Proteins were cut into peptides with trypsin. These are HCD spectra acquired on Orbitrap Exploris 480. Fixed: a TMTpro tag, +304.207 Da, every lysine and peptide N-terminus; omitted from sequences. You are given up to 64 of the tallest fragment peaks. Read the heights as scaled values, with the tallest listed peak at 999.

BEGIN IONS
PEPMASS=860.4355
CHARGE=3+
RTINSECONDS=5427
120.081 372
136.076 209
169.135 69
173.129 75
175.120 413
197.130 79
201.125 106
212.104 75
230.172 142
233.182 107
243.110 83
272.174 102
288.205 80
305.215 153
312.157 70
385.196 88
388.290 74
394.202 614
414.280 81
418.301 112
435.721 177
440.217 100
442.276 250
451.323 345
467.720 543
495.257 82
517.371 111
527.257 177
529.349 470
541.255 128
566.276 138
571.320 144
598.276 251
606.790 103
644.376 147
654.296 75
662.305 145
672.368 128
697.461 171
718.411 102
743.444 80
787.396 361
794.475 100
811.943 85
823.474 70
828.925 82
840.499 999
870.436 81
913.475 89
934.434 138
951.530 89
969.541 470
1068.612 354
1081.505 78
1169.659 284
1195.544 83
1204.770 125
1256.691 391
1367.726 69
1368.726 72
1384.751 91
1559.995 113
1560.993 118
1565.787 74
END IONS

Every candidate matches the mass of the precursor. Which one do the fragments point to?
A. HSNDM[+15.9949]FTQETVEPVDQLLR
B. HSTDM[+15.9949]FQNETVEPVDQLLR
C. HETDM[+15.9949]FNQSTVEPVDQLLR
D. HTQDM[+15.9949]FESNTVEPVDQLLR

C, peptide HETDM[+15.9949]FNQSTVEPVDQLLR. Matched b and y fragment ions: 10 for A, 10 for B, 23 for C and 10 for D.

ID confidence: near certain, 99%
Matched peaks: {"Imm-F": 120.081, "internal PV-28": 169.135, "internal TV-28": 173.129, "y(1)": 175.120, "internal PV": 197.130, "internal TV": 201.125, "internal NQ": 243.110, "y(2)": 288.205, "tag ion": 305.215, "internal PVD": 312.157, "b(4)-18(2+)": 385.196, "b(4)(2+)": 394.202, "a(1)": 414.280, "internal PVDQ": 440.217, "b(1)": 442.276, "b(5)(2+)": 467.720, "y(4)": 529.349, "b(6)(2+)": 541.255, "b(2)": 571.320, "b(7)(2+)": 598.276, "y(5)": 644.376, "b(8)(2+)": 662.305, "b(3)": 672.368, "y(6)": 743.444, "b(4)": 787.396, "y(7)-17": 823.474, "y(7)": 840.499, "b(5)-64": 870.436, "b(5)": 934.434, "y(8)-18": 951.530, "y(8)": 969.541, "y(9)": 1068.612, "b(6)": 1081.505, "y(10)": 1169.659, "b(7)": 1195.544, "y(11)": 1256.691, "y(12)-17": 1367.726, "y(12)-17+i": 1368.726, "y(12)": 1384.751}